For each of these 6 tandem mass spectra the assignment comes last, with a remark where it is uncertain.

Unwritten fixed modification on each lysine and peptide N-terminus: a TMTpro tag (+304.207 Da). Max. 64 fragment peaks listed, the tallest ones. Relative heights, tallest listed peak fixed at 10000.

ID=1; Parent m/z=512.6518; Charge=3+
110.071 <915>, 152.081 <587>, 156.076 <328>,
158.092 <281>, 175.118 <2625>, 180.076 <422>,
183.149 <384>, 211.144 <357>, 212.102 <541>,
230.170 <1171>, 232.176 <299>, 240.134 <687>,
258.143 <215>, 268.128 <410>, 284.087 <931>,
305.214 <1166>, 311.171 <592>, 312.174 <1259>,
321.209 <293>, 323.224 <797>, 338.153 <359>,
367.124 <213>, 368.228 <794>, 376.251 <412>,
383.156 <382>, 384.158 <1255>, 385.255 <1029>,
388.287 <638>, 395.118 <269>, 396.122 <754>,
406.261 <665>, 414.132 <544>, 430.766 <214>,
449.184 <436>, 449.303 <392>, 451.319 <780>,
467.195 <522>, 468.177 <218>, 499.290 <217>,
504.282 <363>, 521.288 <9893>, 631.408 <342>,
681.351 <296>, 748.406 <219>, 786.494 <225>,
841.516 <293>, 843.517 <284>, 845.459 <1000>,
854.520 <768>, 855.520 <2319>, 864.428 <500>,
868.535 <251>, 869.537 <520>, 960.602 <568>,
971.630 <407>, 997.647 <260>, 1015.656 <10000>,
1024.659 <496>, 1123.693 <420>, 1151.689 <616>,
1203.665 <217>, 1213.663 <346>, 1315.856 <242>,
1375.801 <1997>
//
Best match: TDPTKPIR
Probability correct: 45%
Assignments:
175.118: y1
385.255: y3
1015.656: y6
406.261: b1
521.288: b2
1151.689: b5
158.092: y1-NH3
368.228: y3-NH3
997.647: y6-H2O
1123.693: a5
183.149: internal-PI-CO
211.144: internal-PI
631.408: internal-PTK
305.214: tag ion

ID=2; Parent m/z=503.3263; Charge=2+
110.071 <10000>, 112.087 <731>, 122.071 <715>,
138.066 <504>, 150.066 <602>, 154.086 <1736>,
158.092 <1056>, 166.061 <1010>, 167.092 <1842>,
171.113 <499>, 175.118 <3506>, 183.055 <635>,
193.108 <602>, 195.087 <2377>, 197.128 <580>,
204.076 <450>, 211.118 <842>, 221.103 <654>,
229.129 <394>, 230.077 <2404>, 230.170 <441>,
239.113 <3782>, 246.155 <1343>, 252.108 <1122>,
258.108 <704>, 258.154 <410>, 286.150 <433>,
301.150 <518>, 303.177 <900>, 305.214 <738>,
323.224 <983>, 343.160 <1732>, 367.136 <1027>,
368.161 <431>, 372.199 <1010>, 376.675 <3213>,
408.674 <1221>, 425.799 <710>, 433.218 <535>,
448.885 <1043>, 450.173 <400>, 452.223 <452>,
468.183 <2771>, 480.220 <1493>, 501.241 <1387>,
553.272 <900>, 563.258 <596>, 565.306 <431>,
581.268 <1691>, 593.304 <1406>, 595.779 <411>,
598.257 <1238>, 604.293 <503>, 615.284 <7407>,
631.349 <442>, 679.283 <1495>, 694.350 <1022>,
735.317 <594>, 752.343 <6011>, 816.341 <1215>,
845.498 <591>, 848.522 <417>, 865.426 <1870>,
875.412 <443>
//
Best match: unassigned

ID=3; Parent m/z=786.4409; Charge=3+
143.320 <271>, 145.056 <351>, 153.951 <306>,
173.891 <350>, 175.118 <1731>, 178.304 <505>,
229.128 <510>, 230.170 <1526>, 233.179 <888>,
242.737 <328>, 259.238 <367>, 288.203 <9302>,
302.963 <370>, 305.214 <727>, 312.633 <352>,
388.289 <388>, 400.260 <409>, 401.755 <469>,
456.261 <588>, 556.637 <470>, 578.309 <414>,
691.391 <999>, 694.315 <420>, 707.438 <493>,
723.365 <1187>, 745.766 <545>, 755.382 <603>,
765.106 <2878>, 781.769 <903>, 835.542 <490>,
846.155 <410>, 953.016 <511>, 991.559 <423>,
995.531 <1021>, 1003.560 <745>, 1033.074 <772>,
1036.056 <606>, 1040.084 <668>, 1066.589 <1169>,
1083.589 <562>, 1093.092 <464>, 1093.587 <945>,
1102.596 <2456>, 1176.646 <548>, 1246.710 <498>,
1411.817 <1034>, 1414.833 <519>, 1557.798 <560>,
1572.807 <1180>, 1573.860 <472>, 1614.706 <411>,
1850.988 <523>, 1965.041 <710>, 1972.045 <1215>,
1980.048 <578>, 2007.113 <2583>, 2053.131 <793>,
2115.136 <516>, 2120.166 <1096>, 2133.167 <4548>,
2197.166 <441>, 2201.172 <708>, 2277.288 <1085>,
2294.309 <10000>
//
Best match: unknown

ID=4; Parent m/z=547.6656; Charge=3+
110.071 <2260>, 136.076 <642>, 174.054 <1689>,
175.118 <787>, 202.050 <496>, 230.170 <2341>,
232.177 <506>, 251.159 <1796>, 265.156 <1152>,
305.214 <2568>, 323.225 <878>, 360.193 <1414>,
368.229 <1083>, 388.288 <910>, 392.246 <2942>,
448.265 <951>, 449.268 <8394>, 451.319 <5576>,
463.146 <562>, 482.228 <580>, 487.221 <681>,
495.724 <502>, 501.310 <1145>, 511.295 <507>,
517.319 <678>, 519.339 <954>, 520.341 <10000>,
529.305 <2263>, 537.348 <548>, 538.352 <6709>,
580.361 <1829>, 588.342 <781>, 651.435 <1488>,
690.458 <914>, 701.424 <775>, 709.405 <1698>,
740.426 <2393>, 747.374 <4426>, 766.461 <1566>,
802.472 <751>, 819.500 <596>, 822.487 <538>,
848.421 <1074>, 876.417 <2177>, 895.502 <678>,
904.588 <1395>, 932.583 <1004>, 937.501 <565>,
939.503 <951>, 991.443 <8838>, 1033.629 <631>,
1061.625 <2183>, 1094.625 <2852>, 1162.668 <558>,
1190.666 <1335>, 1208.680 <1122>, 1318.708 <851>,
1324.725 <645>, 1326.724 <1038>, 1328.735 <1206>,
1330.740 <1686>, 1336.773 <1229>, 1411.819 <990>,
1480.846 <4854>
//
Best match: RGSLTLEEK
Probability correct: 70%
Assignments:
451.319: y1
580.361: y2
709.405: y3
822.487: y4
819.500: b5
932.583: b6
1061.625: b7
1190.666: b8
1162.668: y8-H2O
501.310: b2-NH3
251.159: b2-NH3++
588.342: b3-NH3
701.424: b4-NH3
802.472: b5-NH3
904.588: a6
1033.629: a7
305.214: tag ion

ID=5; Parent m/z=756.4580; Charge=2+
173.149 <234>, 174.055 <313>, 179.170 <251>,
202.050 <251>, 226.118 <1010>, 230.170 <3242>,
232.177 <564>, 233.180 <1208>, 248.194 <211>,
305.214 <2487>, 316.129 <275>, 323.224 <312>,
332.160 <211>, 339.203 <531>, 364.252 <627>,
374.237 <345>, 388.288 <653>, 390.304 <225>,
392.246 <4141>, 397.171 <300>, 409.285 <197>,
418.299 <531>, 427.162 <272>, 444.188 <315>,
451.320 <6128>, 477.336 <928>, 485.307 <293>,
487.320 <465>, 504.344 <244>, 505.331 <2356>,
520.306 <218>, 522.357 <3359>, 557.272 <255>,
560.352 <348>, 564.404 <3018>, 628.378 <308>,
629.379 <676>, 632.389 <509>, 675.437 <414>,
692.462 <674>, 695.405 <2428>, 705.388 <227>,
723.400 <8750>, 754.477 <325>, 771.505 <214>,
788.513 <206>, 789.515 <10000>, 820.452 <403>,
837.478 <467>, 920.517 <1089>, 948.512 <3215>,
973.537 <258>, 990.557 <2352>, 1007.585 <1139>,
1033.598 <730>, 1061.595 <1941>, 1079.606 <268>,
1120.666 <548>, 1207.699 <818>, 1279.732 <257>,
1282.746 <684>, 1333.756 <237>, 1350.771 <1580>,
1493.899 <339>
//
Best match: unassigned

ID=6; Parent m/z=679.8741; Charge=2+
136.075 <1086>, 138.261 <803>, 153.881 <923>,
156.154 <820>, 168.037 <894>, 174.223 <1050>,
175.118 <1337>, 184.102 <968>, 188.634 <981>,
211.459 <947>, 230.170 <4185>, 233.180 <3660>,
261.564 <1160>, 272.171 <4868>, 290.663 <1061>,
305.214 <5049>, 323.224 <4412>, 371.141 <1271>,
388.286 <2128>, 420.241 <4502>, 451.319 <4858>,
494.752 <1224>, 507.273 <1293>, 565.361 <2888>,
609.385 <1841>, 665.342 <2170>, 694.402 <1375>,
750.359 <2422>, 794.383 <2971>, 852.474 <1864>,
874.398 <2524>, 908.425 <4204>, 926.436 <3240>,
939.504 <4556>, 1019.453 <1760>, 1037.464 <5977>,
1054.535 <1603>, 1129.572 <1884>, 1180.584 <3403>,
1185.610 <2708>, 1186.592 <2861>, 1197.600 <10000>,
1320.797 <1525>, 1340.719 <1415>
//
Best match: DSGTENK
Probability correct: 70%
Assignments:
451.319: y1
565.361: y2
694.402: y3
852.474: y5
939.504: y6
420.241: b1
507.273: b2
665.342: b4
794.383: b5
908.425: b6
305.214: tag ion

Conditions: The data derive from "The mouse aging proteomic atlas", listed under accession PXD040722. The sample under study is from Mus musculus. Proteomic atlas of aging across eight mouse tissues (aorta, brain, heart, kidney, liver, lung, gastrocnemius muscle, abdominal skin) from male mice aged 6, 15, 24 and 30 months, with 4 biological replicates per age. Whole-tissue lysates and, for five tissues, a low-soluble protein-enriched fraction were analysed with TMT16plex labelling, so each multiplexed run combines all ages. The enzyme used for digestion was trypsin. Spectra were acquired on Orbitrap Fusion Lumos.